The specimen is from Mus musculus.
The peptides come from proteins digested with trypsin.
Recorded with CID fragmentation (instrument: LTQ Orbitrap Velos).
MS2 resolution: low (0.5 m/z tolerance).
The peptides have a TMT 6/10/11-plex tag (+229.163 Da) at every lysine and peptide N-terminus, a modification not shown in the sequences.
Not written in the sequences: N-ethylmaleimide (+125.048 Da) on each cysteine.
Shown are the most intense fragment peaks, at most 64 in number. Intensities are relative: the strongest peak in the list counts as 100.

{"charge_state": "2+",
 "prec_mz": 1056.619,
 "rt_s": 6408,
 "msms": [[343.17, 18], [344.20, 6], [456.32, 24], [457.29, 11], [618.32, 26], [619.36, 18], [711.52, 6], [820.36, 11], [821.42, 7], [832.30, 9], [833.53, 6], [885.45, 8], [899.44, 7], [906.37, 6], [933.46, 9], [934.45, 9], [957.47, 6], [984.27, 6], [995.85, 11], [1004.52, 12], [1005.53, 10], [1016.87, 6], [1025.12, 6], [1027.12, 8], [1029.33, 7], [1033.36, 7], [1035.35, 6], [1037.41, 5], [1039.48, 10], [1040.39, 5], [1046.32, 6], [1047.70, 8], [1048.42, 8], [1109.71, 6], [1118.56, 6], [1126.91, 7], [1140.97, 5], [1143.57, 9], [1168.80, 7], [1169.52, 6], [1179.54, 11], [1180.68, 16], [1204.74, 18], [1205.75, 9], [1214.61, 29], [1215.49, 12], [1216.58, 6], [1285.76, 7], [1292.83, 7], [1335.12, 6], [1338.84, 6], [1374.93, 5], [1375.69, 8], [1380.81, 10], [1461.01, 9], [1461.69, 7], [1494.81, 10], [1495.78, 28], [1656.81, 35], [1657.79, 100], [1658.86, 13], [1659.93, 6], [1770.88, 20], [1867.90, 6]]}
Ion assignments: y6 618.32; y8 820.36; y9 933.46; y10 1004.52; y12 1204.74; y17 1656.81; y18²⁺ 885.45; b1 343.17; b2 456.32; b10 1179.54; b11 1292.83; b13 1494.81; p-H2O²⁺ 1047.70; y8 M+1 821.42; y10 M+1 1005.53; y12 M+1 1205.75
Assignment: LLPGQGLSLAISDSSIGVR (99%)
Share of listed intensity explained: 31%
Protein match: Lipopolysaccharide-binding protein (Lbp, Q61805)
Position in protein: 95-113
Taxon: Mus musculus
Measured neutral mass: 2111.223 Da
Residues the ladder does not order: P3-L7, S8-L9, S12-D13, S14-R19